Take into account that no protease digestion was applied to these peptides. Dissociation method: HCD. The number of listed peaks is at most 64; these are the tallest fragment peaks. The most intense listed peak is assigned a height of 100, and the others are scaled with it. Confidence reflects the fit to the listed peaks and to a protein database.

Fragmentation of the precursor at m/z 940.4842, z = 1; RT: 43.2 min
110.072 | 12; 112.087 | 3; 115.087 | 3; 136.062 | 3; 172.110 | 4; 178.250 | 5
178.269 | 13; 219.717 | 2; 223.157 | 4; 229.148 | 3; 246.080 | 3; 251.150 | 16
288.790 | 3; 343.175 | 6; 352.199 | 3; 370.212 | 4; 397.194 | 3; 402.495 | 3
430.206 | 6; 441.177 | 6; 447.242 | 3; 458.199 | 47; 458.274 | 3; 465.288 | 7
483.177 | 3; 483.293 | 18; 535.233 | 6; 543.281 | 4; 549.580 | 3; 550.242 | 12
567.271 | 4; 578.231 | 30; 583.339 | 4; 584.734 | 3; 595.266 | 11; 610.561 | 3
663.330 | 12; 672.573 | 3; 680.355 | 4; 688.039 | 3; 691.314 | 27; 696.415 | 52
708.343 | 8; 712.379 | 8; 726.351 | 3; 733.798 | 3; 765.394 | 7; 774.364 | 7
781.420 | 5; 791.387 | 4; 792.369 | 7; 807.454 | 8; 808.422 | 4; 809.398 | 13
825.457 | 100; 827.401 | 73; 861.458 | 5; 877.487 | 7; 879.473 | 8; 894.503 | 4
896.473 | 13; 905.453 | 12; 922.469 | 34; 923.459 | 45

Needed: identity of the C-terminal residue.
L/I, that is, leucine or isoleucine.

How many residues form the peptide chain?
Residue count: 8.

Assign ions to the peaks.
- y4, 483.293
- y6, 696.415
- y7, 825.457
- b4, 458.199
- b6, 708.343
- b7, 809.398
- y4-H2O, 465.288
- y7-H2O, 807.454
- b4-NH3, 441.177
- b5-NH3, 578.231
- b6-NH3, 691.314
- b7-H2O, 791.387
- b7-NH3, 792.369
- a4, 430.206
- precursor-H2O, 922.469
- precursor-NH3, 923.459
- internal HL-CO, 223.157
- internal HL, 251.150
- internal EGR, 343.175
- internal HLT, 352.199
- imm(H), 110.072
- imm(R-NH3), 112.087

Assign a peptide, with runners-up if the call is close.
DEGRHLTL (0.99)